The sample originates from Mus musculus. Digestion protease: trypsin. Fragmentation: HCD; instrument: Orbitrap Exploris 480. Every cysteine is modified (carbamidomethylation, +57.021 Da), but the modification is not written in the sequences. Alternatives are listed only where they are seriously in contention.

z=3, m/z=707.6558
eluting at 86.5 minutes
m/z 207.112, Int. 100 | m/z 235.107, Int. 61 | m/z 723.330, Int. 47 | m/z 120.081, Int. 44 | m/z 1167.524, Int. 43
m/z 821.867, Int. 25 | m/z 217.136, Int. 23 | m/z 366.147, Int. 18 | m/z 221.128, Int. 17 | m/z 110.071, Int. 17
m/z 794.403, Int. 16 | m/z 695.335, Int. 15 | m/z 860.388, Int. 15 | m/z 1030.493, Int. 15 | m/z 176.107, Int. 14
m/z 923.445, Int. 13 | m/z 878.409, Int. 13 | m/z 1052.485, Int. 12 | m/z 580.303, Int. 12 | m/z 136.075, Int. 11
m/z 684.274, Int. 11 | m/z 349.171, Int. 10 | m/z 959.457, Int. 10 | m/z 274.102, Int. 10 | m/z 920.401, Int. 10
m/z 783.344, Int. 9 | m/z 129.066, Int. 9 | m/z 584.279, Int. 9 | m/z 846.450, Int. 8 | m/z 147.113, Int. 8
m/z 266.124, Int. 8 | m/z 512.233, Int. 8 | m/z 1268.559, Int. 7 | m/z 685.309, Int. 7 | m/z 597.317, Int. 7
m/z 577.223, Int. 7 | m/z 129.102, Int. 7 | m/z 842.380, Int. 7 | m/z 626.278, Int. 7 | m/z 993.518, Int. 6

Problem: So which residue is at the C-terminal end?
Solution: K, lysine.

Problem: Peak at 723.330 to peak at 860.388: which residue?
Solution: The gap equals 137.058 and corresponds to histidine (H), which has a residue mass of 137.059.

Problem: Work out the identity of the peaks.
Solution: {"y1": 147.113, "y3": 349.171, "y4": 512.233, "y5": 626.278, "y6": 723.330, "y7": 860.388, "y8": 959.457, "y9": 1030.493, "y10++": 584.279, "y15++": 821.867, "y16++": 878.409, "b2": 235.107, "b3": 366.147, "y1-H2O": 129.102, "y7-H2O": 842.380, "a2": 207.112, "int SAD": 274.102, "int PNYSD": 577.223, "H immonium": 110.071, "F immonium": 120.081, "Y immonium": 136.075}

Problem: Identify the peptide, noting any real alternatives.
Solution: SFMISADMAHAVHPNYSDK
Probability correct: 0.99

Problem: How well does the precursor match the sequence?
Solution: The error is 0.0 ppm, given a calculated m/z of 707.6558.

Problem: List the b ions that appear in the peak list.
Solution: b2 and b3.

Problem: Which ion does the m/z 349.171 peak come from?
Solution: The annotation at m/z 349.171 is y3, which stands for the last 3 residues (SDK), charge 1+.